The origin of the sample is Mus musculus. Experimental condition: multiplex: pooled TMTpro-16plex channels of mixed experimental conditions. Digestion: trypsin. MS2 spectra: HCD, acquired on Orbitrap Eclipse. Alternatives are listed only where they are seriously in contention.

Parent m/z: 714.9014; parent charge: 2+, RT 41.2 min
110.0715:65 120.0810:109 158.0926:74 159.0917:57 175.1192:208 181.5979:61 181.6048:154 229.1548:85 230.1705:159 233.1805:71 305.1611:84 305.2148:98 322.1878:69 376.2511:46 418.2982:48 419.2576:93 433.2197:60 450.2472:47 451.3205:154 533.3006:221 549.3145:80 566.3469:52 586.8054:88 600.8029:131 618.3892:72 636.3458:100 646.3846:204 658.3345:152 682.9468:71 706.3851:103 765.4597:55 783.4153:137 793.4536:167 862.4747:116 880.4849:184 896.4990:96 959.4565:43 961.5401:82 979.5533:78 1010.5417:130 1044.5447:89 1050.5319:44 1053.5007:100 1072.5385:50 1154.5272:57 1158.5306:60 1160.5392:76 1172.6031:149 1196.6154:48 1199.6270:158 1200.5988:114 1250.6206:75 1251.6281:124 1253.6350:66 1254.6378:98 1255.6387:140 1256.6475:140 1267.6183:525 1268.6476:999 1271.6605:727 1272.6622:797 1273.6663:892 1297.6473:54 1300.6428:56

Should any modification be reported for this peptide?
Yes. Reportable: a TMTpro tag on the N-terminus.

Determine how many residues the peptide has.
Peptide length = 9 residues.

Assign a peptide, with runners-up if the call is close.
[+304.2071]-NNLFSVQFR (very high)

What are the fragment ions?
120.0810 is imm F; 158.0926 is y1-NH3; 175.1192 is y1; 305.1611 is y2-NH3; 305.2148 is intact tag; 322.1878 is y2; 419.2576 is b1; 433.2197 is y3-NH3; 450.2472 is y3; 533.3006 is b2; 549.3145 is y4; 618.3892 is a3; 636.3458 is y5; 646.3846 is b3; 706.3851 is precursor-NH3^2+; 765.4597 is a4; 783.4153 is y6; 793.4536 is b4; 862.4747 is b5-H2O; 880.4849 is b5; 896.4990 is y7; 961.5401 is b6-H2O; 979.5533 is b6; 1010.5417 is y8

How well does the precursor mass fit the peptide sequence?
theoretical_mz=714.8996; error=+2.6 ppm.

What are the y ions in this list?
y1, y2, y3, y4, y5, y6, y7 and y8.

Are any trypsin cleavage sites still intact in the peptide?
There are none.